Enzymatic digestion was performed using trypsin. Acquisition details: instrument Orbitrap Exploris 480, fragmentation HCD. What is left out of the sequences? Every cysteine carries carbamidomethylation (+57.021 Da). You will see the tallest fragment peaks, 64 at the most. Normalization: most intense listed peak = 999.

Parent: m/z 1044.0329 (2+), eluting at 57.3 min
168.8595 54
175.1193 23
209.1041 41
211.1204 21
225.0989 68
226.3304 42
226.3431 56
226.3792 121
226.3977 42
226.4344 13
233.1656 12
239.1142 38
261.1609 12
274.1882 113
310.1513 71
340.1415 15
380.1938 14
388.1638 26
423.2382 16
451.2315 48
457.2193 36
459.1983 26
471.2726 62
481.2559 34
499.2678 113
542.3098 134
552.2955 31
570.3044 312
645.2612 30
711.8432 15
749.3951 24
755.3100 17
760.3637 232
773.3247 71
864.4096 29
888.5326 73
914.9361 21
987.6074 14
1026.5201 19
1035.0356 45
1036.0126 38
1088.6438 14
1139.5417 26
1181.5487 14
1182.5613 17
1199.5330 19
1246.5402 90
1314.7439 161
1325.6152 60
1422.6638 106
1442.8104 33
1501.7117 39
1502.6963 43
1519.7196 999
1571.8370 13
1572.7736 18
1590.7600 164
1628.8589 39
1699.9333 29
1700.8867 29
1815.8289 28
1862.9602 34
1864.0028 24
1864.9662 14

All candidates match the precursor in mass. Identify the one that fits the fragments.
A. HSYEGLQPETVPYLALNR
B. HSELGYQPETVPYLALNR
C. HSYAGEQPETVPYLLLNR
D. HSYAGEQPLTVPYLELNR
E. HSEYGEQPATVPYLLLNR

C.

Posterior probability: 0.99
Matched peaks: 175.1193 y1, 225.0989 b2, 388.1638 b3, 459.1983 b4, 645.2612 b6, 755.3100 b7-H2O, 773.3247 b7, 888.5326 y7, 987.6074 y8, 1035.0356 parent-H2O++, 1088.6438 y9, 1199.5330 b11, 1314.7439 y11, 1442.8104 y12, 1571.8370 y13, 1628.8589 y14, 1699.9333 y15, 1862.9602 y16